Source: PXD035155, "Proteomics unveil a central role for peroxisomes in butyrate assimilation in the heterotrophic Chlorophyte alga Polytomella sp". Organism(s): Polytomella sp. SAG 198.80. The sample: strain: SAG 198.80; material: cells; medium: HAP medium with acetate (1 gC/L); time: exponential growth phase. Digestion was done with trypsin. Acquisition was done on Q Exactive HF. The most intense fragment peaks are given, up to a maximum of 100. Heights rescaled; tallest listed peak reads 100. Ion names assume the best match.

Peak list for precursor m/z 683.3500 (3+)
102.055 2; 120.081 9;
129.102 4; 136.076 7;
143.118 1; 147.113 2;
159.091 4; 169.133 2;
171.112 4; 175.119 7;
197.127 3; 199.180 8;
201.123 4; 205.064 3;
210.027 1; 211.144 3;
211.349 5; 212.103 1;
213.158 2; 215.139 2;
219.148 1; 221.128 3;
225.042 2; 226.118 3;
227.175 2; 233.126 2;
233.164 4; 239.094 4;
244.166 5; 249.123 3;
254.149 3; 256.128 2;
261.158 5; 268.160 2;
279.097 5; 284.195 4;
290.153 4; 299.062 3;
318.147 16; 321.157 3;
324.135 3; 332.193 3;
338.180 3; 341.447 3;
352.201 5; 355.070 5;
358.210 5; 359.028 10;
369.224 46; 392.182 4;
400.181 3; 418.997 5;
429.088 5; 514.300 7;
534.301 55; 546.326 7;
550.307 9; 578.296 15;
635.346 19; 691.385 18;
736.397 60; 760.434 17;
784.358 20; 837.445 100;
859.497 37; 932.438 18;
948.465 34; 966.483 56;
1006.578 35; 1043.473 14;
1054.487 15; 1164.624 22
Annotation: 175.119 is y1 | 338.180 is y2 | 534.301 is y4 | 635.346 is y5 | 736.397 is y6 | 837.445 is y7 | 966.483 is y8 | 205.064 is b2 | 318.147 is b3 | 578.296 is b5 | 691.385 is b6 | 321.157 is y2-NH3 | 948.465 is y8-H2O | 254.149 is b3-CH4SO | 514.300 is b5-CH4SO | 290.153 is a3 | 550.307 is a5 | 143.118 is internal GL-CO | 169.133 is internal PV-CO | 171.112 is internal GL | 197.127 is internal PV | 199.180 is internal LL-CO | 227.175 is internal LL | 233.164 is internal LF-CO | 261.158 is internal LF | 279.097 is internal YD | 284.195 is internal GLL | 392.182 is internal IYD | 102.055 is E immonium | 120.081 is F immonium | 136.076 is Y immonium
ID: M(ox)GLLFIYDLETTTPVYR
Reliability: confident, 99%
Modifications: oxidation on M1; Chemical formula: C95H146N20O28S; Mass error: -2.7 ppm; Bonds covered: 11 of 16; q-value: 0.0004; Protein match: Clathrin heavy chain (PPAR00522_LOCUS12783, A0A7S0V4E8); Residues: 285-301